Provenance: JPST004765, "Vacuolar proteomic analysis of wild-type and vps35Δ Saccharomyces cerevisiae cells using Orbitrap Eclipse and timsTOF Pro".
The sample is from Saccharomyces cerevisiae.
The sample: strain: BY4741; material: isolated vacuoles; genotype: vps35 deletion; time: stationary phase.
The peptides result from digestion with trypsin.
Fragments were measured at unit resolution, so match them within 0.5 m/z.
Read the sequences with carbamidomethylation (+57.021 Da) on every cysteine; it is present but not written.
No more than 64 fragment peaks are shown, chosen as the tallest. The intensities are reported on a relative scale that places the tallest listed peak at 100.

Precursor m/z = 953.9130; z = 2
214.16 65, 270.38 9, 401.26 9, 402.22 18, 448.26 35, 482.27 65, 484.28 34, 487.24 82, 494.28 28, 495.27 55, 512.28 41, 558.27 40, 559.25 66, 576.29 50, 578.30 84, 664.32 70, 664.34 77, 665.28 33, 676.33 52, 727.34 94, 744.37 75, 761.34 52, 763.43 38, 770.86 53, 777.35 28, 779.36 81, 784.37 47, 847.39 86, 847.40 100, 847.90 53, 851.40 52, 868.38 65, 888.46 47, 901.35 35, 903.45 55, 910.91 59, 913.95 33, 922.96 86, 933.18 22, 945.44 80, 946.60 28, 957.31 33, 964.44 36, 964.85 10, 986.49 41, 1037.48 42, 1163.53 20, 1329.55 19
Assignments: 448.26 y3 +DWK, 664.34 y5 +SE, 779.36 y6 +D, 964.44 y8 +NA, 1163.53 y11 +GAA, 847.40 y17++, 214.16 b2 +NV, 576.29 b6, 744.37 b8 +PA, 558.27 b6-H2O, 727.34 b8-NH3, 401.26 a5, 559.25 b6-NH3 or y4-H2O, 665.28 y5 isotope
Best match: NVGASM(+15.99)PAGAANADSEDWK
Match confidence: good, 90%
Bonds covered: 7 of 18; Protein match: ISWI one complex protein 2 (IOC2, Q12072); Location: 11-29; Neutral mass: 1905.811 Da